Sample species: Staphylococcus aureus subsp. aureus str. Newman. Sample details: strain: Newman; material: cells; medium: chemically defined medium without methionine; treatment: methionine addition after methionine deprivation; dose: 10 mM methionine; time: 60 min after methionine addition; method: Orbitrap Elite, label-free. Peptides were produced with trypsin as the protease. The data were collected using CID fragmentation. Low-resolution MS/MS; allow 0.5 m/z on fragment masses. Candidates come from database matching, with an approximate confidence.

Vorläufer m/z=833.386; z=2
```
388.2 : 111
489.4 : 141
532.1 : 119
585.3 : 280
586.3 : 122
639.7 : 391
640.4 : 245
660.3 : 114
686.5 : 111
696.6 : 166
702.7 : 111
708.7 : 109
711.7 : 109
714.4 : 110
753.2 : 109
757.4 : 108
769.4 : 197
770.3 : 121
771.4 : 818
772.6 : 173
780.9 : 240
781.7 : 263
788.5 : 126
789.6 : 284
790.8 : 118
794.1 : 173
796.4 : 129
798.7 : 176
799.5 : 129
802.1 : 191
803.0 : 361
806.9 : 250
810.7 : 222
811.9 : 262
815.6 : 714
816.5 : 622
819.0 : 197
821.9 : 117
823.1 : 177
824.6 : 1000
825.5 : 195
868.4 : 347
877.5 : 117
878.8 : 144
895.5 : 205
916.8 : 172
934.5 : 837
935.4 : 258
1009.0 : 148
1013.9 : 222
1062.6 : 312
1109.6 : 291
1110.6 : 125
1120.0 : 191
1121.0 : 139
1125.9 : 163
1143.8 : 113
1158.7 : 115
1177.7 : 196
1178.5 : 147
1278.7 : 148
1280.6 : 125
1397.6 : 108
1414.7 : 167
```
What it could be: {"[-17.0265]-QYITDKYGESYTSK": 0.99}
Elemental formula: C75H108N16O27; Calculated monoisotopic mass: 1664.7570 Da; Protein's organism: Staphylococcus aureus; Order not fixed by the main ion series: Q1-Y2, G8-K14
Assigned peaks: 771.4 = y7, 934.5 = y8 +Y, 1062.6 = y9 +K, 1177.7 = y10 +D, 1278.7 = y11 +T, 639.7 = y11(2+), 696.6 = y12(2+) +I, 388.2 = b3 +[-17.0265]-QYI, 489.4 = b4 +T, 895.5 = b7 +DKY, 877.5 = b7-H2O, 1414.7 = b12-H2O, 714.4 = y6 or b6-H2O, 824.6 = parent-H2O(2+), 772.6 = y7 iso1, 1178.5 = y10 iso1